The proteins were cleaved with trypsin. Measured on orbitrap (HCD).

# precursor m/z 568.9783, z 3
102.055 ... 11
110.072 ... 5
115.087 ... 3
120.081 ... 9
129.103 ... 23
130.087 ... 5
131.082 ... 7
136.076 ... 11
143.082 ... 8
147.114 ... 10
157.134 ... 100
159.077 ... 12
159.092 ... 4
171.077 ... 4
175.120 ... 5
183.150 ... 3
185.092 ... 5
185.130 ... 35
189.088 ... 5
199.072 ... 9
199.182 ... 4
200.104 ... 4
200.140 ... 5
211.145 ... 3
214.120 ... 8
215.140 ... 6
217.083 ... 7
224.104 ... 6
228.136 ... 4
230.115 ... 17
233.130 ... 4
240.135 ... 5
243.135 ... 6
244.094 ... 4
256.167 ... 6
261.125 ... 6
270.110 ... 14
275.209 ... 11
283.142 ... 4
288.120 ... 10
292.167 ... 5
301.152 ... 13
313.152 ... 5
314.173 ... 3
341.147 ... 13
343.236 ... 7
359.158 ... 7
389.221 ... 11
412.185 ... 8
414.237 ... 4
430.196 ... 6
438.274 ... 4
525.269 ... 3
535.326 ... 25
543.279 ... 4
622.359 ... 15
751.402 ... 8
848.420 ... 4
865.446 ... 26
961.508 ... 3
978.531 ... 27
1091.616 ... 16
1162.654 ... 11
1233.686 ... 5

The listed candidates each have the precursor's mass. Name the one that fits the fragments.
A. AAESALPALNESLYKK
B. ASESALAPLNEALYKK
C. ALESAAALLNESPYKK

Answer: C (ALESAAALLNESPYKK).

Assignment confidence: 0.99
Annotated peaks: y1 +K (147.11); y2 +K (275.21); y3 +Y (438.27); y4 +P (535.33); y5 +S (622.36); y6 +E (751.40); y7 +N (865.45); y8 +L (978.53); y9 +L (1091.62); y10 +A (1162.65); y11 +A (1233.69); b2 +AL (185.13); b3 +E (314.17); b6 +SAA (543.28); y1-H2O (129.10); y1-NH3 (130.09); y7-NH3 (848.42); y8-NH3 (961.51); b6-H2O (525.27); a2 (157.13); int(AA-CO) (115.09); int(SA-CO) (131.08); int(AA) (143.08); int(SA) (159.08); int(SP) (185.09); int(ES-CO) (189.09); int(ES-H2O) (199.07); int(LN-CO) (200.14); int(AAA) (214.12); int(LE-CO) (215.14); int(ES) (217.08); int(LN) (228.14); int(SAA) (230.12); int(PY-CO) (233.13); int(LE) (243.14); int(NE) (244.09); int(AAL) (256.17); int(PY) (261.13); int(ESA-H2O) (270.11); int(ESA) (288.12); int(YK) (292.17); int(SAAA) (301.15); int(ESAA) (359.16); int(PYK) (389.22); Imm-E (102.06); Imm-Y (136.08)